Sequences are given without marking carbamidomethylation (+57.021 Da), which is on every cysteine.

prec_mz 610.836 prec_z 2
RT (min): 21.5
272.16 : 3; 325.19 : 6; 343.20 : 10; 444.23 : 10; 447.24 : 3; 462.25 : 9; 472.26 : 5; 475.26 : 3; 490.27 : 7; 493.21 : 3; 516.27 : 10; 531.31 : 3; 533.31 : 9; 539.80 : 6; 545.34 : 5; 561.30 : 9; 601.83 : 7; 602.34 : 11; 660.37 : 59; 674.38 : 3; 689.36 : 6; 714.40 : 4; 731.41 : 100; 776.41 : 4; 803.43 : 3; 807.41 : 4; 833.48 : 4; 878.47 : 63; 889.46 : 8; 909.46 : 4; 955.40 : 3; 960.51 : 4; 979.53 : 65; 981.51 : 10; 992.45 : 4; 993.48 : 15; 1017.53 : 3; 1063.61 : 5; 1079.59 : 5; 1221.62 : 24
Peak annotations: 272.16 (AVT internal) | 325.19 (b4-H2O+) | 343.20 (b4+) | 472.26 (b5-H2O+) | 490.27 (b5+) | 533.31 (a6+) | 539.80 (y11++) | 561.30 (b6+) | 601.83 (precursor-H2O++) | 660.37 (y7+) | 689.36 (b8+) | 731.41 (y8+) | 878.47 (y9+) | 979.53 (y10+) | 1017.53 (b11+)
Suggested sequence: AAVTFAGASQLGK (confidence 0.99)
Mods: none
Calculated mass: 1219.6561 Da
Explained intensity: 69%
Precursor neutral mass: 1219.657 Da

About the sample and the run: The sample under study is from Phytophthora nicotianae. Sample details: material: zoospore flagella membrane fraction; time: zoospore stage; medium: V8 liquid medium, then 2% water agar for 7 days, zoospores released in water; extract: membrane-enriched (Mem-PER), SDS-PAGE gel band in-gel tryptic digest. Protease for the digest: trypsin. Instrument of acquisition: timsTOF Pro.